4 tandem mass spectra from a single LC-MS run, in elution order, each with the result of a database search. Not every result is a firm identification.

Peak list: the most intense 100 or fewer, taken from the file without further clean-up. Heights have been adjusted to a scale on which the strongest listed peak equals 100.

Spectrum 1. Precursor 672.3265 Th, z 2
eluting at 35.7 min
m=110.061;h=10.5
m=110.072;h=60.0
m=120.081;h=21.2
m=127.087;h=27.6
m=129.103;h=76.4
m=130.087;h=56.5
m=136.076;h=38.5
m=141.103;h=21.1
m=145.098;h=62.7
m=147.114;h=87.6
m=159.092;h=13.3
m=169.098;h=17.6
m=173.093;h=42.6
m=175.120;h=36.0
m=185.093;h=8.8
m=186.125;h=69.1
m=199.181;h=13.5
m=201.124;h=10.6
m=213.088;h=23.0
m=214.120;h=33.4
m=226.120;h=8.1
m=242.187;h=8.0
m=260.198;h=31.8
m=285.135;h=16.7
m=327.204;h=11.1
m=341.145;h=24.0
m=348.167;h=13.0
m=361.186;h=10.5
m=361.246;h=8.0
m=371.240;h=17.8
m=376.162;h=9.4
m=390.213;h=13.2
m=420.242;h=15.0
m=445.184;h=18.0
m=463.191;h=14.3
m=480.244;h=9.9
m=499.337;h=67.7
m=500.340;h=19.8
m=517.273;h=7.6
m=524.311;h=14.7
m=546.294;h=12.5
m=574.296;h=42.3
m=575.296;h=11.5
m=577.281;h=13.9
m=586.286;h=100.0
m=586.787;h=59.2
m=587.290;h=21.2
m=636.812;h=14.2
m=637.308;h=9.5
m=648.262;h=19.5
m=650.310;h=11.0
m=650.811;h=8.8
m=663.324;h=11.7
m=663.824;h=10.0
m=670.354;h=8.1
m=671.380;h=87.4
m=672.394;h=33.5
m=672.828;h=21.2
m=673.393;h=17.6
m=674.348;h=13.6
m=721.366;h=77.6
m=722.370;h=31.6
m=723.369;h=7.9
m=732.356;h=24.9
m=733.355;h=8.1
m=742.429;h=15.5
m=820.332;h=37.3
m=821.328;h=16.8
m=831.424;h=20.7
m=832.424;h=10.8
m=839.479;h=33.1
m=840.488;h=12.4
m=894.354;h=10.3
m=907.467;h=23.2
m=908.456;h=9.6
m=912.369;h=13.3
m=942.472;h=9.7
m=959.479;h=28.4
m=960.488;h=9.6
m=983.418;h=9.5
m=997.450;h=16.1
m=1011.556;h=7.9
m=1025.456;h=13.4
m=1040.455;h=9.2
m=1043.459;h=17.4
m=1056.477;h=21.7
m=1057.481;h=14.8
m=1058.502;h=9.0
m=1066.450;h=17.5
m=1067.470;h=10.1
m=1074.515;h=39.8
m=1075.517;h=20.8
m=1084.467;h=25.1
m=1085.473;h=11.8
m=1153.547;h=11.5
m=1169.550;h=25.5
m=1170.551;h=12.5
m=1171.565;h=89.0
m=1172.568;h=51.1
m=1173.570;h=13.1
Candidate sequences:
#1 ATPDQVADYTLK + a sodium ion in place of a proton (+21.982 Da) (site open): very likely
Peak identities: 129.103 [y1-H2O], 130.087 [y1-NH3], 136.076 [imm. Y], 145.098 [a2], 147.114 [y1], 173.093 [b2], 185.093 [int(PD-CO)], 213.088 [int(PD)], 242.187 [y2-H2O], 260.198 [y2], 341.145 [int(PDQ)], 361.246 [y3], 480.244 [y8++], 524.311 [y4], 577.281 [y10-H2O++], 586.286 [y10++], 586.787 [y10++ iso1], 587.290 [y10++ iso2], 636.812 [y11++], 637.308 [y11++ iso1], 648.262 [int(PDQVAD[Cation:Na])], 663.324 [precursor-H2O++], 663.824 [precursor-H2O++ iso1], 732.356 [y6], 733.355 [y6 iso1], 831.424 [y7], 832.424 [y7 iso1], 959.479 [y8], 960.488 [y8 iso1], 983.418 [b9], 1066.450 [b10-H2O], 1074.515 [y9], 1075.517 [y9 iso1], 1084.467 [b10], 1085.473 [b10 iso1], 1153.547 [y10-H2O], 1171.565 [y10], 1172.568 [y10 iso1], 1173.570 [y10 iso2]

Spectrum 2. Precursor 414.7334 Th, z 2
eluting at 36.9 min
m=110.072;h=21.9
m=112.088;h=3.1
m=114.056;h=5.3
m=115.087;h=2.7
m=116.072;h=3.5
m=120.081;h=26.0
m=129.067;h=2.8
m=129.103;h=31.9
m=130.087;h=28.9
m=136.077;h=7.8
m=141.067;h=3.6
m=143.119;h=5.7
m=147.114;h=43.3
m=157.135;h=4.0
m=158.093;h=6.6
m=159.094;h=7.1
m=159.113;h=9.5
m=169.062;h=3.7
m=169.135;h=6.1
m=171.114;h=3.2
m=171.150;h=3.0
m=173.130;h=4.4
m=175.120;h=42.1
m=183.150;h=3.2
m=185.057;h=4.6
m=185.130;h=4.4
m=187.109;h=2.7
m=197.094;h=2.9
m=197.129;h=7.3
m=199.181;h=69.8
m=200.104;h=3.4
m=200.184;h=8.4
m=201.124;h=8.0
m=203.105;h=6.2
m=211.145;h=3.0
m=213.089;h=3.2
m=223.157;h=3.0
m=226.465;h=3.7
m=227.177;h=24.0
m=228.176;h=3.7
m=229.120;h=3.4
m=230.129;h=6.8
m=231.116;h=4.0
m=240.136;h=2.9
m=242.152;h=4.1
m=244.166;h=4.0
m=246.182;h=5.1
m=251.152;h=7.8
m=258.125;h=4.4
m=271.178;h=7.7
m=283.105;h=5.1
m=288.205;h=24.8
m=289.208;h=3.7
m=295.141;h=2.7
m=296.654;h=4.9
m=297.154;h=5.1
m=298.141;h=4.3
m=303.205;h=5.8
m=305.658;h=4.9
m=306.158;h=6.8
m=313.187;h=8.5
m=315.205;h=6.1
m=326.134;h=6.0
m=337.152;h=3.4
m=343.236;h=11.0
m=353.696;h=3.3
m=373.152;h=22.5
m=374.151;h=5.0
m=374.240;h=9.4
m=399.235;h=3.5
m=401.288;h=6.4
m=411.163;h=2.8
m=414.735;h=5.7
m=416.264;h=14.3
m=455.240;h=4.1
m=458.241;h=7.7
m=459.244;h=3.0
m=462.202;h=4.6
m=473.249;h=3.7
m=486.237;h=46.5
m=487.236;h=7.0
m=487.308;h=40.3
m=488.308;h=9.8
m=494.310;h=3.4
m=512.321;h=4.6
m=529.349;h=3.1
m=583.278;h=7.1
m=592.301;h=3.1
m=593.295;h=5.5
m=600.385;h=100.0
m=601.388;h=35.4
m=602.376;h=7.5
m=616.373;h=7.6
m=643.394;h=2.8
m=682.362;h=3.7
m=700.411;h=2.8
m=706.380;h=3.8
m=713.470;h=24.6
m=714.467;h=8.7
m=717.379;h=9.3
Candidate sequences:
#1 QFD[Dehydrated]LPVK: very likely
Modifications: dehydration on D3
Peak identities: 120.081 [imm. F], 129.103 [y1-H2O], 130.087 [y1-NH3], 147.114 [y1], 246.182 [y2], 258.125 [b2-H2O], 343.236 [y3], 373.152 [b3], 414.735 [precursor++], 458.241 [a4], 459.244 [a4 iso1], 486.237 [b4], 487.236 [b4 iso1], 682.362 [b6], 700.411 [y6]

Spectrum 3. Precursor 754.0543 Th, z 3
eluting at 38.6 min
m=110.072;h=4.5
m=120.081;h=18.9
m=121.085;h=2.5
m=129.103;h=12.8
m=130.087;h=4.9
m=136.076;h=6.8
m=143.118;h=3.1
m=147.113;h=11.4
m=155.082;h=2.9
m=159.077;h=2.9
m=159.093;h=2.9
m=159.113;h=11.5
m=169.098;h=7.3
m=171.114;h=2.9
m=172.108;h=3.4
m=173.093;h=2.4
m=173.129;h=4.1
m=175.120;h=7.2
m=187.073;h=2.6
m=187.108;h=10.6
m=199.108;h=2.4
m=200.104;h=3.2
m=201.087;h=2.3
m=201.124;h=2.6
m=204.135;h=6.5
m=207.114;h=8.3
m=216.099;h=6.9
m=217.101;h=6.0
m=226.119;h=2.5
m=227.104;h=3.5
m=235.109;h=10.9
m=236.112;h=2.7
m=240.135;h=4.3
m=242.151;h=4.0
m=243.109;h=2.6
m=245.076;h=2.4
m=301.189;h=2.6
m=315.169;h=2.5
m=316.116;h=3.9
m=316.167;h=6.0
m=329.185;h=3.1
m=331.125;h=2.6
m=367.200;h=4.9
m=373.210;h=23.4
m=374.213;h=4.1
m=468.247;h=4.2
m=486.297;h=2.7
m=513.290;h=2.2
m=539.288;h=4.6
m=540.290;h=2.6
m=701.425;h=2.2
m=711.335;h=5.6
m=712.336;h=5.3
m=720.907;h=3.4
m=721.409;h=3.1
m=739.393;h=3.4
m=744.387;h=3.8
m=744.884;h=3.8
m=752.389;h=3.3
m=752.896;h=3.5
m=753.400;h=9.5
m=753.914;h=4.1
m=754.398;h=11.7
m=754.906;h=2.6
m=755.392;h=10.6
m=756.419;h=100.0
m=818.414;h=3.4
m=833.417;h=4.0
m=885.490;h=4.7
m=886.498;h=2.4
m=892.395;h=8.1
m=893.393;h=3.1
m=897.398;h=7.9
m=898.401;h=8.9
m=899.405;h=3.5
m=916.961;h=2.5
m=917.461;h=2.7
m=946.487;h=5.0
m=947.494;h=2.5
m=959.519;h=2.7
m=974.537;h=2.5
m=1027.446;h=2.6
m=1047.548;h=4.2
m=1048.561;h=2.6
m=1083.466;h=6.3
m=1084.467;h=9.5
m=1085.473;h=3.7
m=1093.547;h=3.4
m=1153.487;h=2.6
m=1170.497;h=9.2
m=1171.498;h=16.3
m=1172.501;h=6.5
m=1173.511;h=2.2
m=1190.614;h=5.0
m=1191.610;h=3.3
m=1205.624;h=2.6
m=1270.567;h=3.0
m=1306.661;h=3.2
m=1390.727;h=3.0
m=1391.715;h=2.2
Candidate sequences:
#1 VSAGLAENQSLSEAW[Oxidation]SKIPEK: very likely
Modifications: oxidation on W15
Peak identities: 129.103 [y1-H2O], 130.087 [y1-NH3], 147.113 [y1], 159.093 [imm. W], 159.113 [a2], 169.098 [b2-H2O], 187.108 [b2], 216.099 [int(SAG)], 240.135 [b3-H2O], 242.151 [int(AGL)], 315.169 [b4], 329.185 [int(QSL)], 373.210 [y3], 374.213 [y3 iso1], 486.297 [y4], 701.425 [y6], 885.490 [y7-H2O], 886.498 [y7-H2O iso1], 916.961 [y16++], 917.461 [y16++ iso1], 974.537 [y8], 1190.614 [y10], 1191.610 [y10 iso1], 1390.727 [y12]

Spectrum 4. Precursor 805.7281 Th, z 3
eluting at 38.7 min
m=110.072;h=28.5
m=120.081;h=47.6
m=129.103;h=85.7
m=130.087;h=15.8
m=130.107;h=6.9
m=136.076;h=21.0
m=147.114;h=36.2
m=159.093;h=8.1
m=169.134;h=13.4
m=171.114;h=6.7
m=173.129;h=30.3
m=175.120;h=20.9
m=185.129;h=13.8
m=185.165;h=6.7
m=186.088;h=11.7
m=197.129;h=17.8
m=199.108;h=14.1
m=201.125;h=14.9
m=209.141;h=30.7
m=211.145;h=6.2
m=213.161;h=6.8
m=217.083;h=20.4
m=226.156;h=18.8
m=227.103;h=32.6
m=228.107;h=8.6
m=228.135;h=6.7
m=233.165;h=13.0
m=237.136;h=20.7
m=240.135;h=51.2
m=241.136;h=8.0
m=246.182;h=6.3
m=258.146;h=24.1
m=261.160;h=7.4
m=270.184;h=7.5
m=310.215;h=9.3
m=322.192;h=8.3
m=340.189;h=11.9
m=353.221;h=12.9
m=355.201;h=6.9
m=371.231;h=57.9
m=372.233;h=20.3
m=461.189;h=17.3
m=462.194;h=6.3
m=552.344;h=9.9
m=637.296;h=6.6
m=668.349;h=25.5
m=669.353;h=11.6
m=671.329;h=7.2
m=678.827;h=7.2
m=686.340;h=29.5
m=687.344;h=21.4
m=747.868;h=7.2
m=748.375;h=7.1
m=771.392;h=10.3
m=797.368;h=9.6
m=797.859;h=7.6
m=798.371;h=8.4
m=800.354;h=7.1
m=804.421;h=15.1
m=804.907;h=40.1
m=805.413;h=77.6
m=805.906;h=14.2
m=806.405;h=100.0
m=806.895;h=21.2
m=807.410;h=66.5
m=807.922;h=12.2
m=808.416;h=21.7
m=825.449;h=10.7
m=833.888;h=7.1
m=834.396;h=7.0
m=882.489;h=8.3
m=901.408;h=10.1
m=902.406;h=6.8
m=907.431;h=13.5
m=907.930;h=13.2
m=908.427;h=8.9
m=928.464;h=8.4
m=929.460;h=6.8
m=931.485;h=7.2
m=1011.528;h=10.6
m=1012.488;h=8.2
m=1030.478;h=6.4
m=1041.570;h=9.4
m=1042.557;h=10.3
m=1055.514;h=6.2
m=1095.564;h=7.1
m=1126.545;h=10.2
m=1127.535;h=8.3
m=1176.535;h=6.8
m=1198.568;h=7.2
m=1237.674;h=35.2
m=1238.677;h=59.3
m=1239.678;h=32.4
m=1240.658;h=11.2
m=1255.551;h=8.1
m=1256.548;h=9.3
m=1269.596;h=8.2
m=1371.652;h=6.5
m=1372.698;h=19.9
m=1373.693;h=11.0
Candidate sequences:
#1 FLNAGVFGN[Deamidated]GTETSHTLPHSATR: likely
Peak identities: 110.072 [imm. H], 120.081 [imm. F], 175.120 [y1], 233.165 [a2], 261.160 [b2], 668.349 [y6], 669.353 [y6 iso1], 747.868 [y14++], 748.375 [y14++ iso1], 833.888 [y16++], 834.396 [y16++ iso1], 882.489 [y8], 907.431 [y17++], 907.930 [y17++ iso1], 908.427 [y17++ iso2], 1012.488 [y20-NH3++]

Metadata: The proteins were cleaved with trypsin. Peptide fragmentation: HCD.